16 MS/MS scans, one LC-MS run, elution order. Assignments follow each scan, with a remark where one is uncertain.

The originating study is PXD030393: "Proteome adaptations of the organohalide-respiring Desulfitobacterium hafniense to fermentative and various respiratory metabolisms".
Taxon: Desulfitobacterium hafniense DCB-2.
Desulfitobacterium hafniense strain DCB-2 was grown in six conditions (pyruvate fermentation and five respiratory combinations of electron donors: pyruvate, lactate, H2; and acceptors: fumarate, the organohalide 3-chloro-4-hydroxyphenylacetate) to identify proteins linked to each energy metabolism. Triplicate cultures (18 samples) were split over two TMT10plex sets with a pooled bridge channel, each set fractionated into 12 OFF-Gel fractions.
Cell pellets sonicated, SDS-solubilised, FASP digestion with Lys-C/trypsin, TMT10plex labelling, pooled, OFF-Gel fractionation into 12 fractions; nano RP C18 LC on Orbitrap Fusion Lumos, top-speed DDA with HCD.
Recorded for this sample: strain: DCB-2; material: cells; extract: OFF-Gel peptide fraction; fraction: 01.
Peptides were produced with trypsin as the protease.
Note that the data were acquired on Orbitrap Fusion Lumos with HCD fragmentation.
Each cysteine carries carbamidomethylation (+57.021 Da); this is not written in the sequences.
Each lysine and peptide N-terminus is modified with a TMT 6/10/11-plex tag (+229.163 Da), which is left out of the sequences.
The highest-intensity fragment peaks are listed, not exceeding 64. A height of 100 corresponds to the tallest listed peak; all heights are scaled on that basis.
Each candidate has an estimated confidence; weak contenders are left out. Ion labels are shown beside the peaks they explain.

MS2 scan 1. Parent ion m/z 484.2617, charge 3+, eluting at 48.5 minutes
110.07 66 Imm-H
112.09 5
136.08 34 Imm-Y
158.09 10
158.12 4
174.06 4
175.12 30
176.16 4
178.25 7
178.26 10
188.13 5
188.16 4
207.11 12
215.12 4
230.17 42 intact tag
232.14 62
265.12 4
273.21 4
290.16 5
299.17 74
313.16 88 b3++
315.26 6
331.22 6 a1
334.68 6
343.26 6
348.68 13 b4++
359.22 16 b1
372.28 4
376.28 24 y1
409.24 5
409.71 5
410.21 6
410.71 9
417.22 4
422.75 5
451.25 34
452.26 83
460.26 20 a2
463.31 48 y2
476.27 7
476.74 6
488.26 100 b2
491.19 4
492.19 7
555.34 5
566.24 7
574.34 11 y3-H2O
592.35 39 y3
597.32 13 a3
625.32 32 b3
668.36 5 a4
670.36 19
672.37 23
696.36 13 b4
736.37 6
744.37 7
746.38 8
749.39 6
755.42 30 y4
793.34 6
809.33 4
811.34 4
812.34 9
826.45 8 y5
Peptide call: EEHAYESK
Match probability: 99%

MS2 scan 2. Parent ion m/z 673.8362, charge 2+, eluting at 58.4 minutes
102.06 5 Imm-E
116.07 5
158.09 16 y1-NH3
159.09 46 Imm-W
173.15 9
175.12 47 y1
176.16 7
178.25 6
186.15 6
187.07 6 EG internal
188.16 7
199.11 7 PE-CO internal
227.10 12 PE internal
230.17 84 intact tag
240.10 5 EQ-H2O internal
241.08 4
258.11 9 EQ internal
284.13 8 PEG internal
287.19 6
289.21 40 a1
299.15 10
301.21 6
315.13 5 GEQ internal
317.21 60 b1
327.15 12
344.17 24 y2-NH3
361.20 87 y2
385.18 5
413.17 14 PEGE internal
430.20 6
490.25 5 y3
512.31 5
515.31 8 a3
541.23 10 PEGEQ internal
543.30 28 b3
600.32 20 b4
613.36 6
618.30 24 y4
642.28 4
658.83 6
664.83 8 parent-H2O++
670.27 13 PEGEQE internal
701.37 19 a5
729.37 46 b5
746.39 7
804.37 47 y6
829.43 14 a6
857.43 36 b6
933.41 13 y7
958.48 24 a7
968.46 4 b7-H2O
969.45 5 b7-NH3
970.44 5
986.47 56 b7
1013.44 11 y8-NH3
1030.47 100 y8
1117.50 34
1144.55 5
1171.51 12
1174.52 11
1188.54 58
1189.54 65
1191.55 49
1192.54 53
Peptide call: SPEGEQEWR
Match probability: 99%

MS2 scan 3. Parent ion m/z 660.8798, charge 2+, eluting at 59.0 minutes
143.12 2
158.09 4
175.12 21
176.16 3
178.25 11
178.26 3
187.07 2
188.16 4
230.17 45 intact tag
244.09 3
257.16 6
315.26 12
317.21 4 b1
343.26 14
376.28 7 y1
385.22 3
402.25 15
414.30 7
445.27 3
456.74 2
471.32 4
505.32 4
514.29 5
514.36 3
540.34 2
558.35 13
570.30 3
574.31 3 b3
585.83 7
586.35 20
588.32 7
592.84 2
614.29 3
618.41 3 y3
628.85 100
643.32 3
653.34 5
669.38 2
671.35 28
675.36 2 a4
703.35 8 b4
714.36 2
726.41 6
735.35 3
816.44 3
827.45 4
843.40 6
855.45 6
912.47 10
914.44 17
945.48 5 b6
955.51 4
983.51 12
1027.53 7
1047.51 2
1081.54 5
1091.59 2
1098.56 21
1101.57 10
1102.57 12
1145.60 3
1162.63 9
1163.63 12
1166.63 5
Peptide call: SEQEELK
Match probability: 75%
Lower-ranked matches: SEQELEK 10%
The peaks leave doubt about the order of one residue pair.

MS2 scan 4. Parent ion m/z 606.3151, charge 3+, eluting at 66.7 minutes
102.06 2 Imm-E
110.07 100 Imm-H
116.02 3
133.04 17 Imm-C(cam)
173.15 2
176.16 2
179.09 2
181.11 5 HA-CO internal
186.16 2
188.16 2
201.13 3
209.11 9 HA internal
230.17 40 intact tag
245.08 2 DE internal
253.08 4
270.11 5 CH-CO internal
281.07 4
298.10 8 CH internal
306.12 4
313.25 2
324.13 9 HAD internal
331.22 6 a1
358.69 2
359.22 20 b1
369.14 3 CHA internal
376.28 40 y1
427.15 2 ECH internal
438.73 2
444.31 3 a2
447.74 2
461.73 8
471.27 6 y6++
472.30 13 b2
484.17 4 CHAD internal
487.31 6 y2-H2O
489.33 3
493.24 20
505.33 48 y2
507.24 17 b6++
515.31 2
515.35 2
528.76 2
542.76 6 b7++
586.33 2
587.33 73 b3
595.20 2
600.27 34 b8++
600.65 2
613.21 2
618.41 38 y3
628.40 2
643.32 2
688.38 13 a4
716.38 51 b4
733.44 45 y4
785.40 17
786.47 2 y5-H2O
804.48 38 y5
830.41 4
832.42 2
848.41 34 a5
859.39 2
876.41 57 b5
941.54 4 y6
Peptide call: ELDECHADIEK
Match probability: 99%

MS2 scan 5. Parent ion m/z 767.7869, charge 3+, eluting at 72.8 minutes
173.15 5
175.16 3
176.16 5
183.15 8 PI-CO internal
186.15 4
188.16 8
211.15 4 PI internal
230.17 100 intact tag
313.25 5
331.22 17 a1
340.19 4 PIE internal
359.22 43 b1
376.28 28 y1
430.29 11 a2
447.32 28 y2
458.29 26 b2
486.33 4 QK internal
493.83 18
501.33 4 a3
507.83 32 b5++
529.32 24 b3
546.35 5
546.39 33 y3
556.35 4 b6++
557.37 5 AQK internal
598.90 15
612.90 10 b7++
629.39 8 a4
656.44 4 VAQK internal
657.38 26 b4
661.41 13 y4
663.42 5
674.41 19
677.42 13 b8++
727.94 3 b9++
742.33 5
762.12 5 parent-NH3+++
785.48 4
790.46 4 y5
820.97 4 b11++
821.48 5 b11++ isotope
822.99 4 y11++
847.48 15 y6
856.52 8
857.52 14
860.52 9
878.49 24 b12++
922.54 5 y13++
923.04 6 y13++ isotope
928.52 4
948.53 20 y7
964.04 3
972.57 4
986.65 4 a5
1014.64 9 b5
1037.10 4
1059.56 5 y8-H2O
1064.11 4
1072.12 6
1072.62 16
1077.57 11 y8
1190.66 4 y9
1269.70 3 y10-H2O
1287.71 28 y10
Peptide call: EVAQKPIETGEDVAK
Match probability: 99%

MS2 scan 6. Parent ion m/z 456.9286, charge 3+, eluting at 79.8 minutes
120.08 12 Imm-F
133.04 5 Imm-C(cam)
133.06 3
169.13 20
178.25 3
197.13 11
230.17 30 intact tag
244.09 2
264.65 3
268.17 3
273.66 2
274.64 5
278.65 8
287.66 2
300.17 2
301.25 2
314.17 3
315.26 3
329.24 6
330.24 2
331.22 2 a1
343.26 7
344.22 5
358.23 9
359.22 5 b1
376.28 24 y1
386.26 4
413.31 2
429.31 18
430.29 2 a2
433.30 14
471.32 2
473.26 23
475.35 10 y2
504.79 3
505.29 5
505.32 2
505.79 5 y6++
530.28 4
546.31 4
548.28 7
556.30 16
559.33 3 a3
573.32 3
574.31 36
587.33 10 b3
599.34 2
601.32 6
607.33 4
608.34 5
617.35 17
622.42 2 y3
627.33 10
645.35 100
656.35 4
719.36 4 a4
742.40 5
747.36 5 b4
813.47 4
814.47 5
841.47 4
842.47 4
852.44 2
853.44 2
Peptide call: EVECFVK
Match probability: 90%

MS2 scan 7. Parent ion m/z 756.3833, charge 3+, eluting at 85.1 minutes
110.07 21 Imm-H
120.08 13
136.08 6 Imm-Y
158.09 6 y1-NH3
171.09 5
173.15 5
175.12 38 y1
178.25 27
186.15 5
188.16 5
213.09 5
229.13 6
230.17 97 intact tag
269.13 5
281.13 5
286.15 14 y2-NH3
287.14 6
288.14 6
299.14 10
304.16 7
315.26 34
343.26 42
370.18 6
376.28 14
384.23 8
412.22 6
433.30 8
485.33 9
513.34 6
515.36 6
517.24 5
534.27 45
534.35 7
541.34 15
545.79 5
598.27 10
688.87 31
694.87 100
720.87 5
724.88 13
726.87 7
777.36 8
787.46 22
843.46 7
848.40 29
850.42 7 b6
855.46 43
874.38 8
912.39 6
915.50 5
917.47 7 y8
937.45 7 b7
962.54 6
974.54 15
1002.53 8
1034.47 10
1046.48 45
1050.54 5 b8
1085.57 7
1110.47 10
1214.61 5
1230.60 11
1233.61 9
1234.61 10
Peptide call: DYVGADSLHYLSEEGVQR
Match probability: 90%

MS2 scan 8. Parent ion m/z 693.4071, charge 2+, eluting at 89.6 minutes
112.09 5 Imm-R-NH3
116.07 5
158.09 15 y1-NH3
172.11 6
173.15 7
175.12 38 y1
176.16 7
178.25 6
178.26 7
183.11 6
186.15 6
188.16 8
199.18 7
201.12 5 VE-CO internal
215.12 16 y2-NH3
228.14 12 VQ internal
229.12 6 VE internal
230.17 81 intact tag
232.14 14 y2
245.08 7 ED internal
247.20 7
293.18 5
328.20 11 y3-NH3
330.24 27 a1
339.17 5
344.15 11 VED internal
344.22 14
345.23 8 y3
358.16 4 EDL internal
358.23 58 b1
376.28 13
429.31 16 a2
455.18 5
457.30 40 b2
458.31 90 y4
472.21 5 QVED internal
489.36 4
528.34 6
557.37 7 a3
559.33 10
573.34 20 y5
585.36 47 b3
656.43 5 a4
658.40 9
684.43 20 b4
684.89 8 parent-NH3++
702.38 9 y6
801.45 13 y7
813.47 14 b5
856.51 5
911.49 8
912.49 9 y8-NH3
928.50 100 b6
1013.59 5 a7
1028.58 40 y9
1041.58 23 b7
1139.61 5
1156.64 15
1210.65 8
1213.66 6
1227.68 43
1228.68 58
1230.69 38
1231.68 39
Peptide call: QVQVEDLLGR
Match probability: 99%

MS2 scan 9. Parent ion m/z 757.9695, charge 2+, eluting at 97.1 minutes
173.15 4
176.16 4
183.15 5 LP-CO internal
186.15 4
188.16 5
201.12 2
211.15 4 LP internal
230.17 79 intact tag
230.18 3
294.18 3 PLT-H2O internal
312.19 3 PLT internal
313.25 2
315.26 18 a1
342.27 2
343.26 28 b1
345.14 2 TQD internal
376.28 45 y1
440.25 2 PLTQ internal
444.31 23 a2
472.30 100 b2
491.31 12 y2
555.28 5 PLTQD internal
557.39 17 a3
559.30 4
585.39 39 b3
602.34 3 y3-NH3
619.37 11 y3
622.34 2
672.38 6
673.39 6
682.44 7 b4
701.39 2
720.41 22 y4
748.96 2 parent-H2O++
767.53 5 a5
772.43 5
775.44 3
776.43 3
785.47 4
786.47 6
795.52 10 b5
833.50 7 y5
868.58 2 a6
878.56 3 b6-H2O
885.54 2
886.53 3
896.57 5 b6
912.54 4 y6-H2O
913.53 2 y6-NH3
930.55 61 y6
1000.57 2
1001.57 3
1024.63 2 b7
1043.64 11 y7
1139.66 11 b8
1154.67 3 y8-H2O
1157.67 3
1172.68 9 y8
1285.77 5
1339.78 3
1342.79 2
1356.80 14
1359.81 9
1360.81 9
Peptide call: LELPLTQDK
Match probability: 99%

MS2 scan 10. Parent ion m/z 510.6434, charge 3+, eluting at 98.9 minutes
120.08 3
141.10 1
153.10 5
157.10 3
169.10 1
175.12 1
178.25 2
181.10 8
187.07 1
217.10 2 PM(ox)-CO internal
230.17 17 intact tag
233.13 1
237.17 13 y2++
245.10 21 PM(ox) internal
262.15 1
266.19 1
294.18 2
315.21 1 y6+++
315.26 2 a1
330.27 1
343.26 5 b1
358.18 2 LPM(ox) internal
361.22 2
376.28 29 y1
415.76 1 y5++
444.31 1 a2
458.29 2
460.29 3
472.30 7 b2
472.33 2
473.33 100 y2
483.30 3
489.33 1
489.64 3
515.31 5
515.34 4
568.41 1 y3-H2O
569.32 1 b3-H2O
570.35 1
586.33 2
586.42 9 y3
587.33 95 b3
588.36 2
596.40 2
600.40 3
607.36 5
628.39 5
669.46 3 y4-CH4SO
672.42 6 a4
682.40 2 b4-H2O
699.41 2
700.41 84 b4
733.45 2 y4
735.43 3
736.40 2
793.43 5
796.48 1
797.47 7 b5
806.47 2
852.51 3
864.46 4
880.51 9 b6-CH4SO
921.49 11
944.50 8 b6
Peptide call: LEDLPM(ox)LPK
Match probability: 99%

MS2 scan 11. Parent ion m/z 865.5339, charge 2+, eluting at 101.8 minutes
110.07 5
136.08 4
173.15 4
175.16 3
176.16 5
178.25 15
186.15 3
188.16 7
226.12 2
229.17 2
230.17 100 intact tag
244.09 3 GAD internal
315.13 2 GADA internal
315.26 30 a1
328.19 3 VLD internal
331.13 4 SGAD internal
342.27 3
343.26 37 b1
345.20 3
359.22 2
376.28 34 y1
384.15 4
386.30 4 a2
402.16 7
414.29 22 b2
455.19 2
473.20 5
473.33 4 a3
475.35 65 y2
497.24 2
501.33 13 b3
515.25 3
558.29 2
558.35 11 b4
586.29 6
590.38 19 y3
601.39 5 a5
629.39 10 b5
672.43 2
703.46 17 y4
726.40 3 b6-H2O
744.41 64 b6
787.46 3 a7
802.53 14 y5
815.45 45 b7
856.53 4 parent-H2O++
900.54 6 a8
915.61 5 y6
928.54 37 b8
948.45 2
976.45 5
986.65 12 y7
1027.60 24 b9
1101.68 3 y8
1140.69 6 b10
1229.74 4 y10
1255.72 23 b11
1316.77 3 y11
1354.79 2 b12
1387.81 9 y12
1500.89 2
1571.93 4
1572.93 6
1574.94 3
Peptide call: IASGADAIVLDVK
Match probability: 99%

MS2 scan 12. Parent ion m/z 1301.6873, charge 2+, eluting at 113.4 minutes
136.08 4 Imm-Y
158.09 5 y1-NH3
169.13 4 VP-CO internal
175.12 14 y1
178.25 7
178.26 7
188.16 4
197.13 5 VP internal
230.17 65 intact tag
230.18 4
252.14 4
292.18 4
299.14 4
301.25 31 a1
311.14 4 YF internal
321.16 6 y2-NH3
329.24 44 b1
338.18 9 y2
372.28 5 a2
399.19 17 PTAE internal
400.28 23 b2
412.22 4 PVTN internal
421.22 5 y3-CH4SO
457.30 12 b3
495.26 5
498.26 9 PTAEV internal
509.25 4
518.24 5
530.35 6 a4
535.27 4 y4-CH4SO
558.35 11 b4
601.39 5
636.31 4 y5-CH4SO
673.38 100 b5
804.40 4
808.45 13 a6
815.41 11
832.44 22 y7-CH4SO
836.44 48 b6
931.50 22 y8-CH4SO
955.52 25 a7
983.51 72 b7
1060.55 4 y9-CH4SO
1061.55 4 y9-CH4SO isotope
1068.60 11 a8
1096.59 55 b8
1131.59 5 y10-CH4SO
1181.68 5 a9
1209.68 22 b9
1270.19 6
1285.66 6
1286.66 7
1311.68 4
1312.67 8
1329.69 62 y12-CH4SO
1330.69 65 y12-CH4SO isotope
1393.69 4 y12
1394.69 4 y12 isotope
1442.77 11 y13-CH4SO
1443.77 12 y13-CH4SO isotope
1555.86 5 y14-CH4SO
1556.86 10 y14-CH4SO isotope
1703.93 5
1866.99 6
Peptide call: VAGTDYFLIPTAEVPVTNM(ox)YR
Match probability: 99%

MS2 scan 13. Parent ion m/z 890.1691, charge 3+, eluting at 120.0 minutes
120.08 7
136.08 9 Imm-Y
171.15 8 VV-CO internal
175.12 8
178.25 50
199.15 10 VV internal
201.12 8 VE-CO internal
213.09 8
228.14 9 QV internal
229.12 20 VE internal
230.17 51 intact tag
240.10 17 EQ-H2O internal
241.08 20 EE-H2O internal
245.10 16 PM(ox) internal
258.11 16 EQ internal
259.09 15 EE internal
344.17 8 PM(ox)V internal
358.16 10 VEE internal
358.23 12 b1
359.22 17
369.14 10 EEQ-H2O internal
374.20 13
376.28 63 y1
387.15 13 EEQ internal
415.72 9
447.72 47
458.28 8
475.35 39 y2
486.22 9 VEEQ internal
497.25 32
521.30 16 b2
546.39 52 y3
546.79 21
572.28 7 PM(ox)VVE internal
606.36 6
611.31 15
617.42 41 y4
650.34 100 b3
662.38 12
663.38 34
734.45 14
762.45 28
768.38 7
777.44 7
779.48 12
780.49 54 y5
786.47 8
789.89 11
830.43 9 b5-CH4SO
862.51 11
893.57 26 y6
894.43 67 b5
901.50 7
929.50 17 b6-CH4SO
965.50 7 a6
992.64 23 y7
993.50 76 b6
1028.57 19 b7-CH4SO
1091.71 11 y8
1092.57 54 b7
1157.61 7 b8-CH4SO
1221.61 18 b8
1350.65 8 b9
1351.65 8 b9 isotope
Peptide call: QYEPM(ox)VVEEQVVVLYAAVK
Match probability: 99%

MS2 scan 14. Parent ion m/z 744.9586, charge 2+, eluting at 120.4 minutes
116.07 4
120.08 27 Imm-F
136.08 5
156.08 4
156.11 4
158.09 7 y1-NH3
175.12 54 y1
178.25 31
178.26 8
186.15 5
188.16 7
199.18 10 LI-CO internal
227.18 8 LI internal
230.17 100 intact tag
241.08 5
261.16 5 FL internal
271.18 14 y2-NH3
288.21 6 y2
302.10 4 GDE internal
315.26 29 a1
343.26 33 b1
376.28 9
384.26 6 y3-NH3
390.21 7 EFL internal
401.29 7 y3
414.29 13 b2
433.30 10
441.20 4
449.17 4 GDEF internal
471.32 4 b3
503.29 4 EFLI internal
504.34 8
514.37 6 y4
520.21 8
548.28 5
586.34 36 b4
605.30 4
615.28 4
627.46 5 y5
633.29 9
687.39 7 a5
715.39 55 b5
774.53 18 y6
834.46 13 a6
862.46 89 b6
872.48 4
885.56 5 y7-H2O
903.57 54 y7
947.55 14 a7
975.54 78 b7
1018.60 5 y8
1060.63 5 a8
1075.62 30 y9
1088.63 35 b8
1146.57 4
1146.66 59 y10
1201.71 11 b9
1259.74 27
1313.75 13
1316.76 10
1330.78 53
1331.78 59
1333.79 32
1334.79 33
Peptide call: LAGDEFLILIR
Match probability: 99%

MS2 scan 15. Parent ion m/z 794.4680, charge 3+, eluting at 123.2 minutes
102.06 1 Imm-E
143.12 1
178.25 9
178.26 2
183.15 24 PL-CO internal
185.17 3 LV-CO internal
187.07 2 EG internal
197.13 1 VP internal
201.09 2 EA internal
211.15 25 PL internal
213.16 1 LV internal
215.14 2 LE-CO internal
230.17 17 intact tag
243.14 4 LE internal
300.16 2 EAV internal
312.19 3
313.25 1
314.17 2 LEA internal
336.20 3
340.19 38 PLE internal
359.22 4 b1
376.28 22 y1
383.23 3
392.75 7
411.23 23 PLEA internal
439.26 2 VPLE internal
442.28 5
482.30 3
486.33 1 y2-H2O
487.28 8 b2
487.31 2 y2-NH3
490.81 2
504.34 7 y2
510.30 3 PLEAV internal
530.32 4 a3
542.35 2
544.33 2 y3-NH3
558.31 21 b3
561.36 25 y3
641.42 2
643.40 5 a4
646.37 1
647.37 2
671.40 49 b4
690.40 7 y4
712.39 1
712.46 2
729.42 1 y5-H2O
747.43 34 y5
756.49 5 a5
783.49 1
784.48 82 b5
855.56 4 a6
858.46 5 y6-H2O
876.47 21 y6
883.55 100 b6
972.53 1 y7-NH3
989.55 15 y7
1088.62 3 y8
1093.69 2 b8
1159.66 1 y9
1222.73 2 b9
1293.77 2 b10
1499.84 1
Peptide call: EQALLVPLEAVIEGEGQK
Match probability: 99%

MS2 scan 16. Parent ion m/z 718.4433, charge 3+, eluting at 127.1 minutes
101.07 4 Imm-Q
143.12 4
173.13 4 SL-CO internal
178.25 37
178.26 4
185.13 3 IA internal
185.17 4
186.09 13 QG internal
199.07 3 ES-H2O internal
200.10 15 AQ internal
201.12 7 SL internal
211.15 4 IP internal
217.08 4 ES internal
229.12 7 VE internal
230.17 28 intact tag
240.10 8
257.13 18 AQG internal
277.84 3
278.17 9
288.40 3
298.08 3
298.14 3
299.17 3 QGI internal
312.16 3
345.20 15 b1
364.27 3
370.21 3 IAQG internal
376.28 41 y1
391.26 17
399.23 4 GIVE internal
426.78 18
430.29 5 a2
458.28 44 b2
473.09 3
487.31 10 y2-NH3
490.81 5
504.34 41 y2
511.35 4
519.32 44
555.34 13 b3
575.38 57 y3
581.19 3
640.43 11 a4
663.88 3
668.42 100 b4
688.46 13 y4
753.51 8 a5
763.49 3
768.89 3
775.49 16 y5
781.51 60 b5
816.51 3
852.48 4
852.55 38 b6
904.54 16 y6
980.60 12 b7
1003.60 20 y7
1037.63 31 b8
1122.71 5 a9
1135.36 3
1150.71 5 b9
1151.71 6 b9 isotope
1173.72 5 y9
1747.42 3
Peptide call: DIPIIAQGIVESLAQK
Match probability: 99%